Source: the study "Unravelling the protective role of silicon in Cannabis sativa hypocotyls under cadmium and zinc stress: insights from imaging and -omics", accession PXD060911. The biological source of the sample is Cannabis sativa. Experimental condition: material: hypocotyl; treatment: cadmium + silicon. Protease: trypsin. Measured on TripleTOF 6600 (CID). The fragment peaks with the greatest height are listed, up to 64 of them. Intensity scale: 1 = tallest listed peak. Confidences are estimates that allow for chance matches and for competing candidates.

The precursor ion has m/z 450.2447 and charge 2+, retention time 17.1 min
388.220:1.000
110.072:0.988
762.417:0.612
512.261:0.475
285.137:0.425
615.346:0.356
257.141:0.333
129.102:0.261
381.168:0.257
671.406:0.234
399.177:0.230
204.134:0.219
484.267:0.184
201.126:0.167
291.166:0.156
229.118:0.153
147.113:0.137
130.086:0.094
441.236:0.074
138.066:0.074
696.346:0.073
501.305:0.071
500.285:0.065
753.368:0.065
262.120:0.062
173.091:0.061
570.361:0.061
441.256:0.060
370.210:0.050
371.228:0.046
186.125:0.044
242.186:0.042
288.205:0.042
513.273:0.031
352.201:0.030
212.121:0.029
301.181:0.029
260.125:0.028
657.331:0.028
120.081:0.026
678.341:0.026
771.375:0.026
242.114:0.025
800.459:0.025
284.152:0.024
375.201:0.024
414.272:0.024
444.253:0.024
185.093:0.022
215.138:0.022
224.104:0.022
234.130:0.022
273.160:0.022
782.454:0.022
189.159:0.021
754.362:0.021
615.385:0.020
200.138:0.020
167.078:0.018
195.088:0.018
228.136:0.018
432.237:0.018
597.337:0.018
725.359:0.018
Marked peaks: {"y4": 388.220, "immonium H": 110.072, "b4": 512.261, "y1-H2O": 129.102, "internal NFH": 399.177, "y2": 204.134, "a4": 484.267, "y3": 291.166, "y1": 147.113, "y1-NH3": 130.086, "p-H2O 2+": 441.236, "b6": 696.346, "b7": 753.368, "internal NF": 262.120, "y4-H2O": 370.210, "y2-H2O": 186.125, "immonium F": 120.081, "b6-H2O": 678.341, "internal PSG": 242.114, "b3": 375.201, "internal PS": 185.093, "internal PSG-H2O": 224.104, "y3-H2O": 273.160, "a2": 200.138, "b2": 228.136}
Best hit: INFHPSGK
Certainty: 0.99
Mods: none; Molecular formula: C41H62N12O11; Theoretical neutral mass: 898.4661 Da; Precursor error: +9.7 ppm; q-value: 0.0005; Precursor neutral mass: 898.475 Da; Stretches of unproven order: I1-N2